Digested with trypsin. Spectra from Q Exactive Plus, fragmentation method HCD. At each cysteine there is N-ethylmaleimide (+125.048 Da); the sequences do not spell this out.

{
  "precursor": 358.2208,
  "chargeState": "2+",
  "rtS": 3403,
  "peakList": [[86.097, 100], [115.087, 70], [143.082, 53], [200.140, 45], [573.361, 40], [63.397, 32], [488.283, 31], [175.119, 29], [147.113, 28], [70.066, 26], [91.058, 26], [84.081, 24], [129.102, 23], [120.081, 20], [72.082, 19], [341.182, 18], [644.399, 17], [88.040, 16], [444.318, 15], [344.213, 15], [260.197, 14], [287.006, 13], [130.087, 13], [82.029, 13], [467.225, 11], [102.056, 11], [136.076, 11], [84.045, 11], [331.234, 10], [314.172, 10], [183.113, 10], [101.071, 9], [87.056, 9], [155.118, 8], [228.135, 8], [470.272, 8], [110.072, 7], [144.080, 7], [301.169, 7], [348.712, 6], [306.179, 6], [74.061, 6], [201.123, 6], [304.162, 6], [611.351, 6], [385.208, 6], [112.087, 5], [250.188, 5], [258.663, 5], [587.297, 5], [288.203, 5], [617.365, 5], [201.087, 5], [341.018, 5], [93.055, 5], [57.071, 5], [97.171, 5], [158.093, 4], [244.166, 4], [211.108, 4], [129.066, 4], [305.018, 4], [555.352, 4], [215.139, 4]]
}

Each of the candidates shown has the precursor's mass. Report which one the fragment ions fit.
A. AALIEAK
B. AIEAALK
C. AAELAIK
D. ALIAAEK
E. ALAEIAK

C - AAELAIK.

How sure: high, 99%
Annotation: [(86.10, "imm L/I"), (115.09, "a(2)+"), (143.08, "b(2)+"), (573.36, "y(5)+"), (147.11, "y(1)+"), (84.08, "imm K-NH3"), (129.10, "y(1)-H2O+"), (644.40, "y(6)+"), (444.32, "y(4)+"), (260.20, "y(2)+"), (130.09, "y(1)-NH3+"), (102.06, "imm E"), (84.05, "imm E-H2O"), (331.23, "y(3)+"), (314.17, "internal AEL"), (385.21, "b(4)+"), (555.35, "y(5)-H2O+")]